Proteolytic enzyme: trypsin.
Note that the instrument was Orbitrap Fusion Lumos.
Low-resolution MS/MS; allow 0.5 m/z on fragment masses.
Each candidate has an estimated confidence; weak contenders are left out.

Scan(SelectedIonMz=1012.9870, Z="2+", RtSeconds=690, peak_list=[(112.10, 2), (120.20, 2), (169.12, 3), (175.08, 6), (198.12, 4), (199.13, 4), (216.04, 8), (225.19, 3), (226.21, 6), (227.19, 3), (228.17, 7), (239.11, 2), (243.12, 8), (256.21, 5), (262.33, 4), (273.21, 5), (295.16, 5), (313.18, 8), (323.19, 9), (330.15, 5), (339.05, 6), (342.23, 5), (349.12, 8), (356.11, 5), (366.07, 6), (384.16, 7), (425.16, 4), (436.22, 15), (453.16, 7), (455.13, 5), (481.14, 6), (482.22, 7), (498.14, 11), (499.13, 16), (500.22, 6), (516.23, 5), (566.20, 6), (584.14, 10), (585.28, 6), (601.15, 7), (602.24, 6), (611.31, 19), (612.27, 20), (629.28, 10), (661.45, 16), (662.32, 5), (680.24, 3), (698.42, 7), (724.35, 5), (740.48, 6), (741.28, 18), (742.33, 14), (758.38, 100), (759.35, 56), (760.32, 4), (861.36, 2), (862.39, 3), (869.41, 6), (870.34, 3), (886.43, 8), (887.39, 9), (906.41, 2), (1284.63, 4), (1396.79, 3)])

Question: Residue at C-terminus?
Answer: R, arginine.

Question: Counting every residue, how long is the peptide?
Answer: Residue count: 18.

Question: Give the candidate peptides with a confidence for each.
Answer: EGSQNLLFSYQPPQSSSR, 99%

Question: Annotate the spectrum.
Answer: 175.08 -> y1, 349.12 -> y3, 436.22 -> y4, 661.45 -> y6, 758.38 -> y7, 886.43 -> y8, 1396.79 -> y12, 516.23 -> b5, 629.28 -> b6, 742.33 -> b7, 741.28 -> y7-NH3, 869.41 -> y8-NH3, 169.12 -> b2-H2O, 256.21 -> b3-H2O, 384.16 -> b4-H2O, 498.14 -> b5-H2O, 499.13 -> b5-NH3, 611.31 -> b6-H2O, 612.27 -> b6-NH3, 724.35 -> b7-H2O, 861.36 -> a8, 120.20 -> immonium F, 500.22 -> b5-NH3 13C, 662.32 -> y6 13C, 759.35 -> y7 13C, 870.34 -> y8-NH3 13C

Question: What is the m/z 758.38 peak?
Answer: The identity of the m/z 758.38 peak is y7: the last 7 residues (PPQSSSR), charge 1+.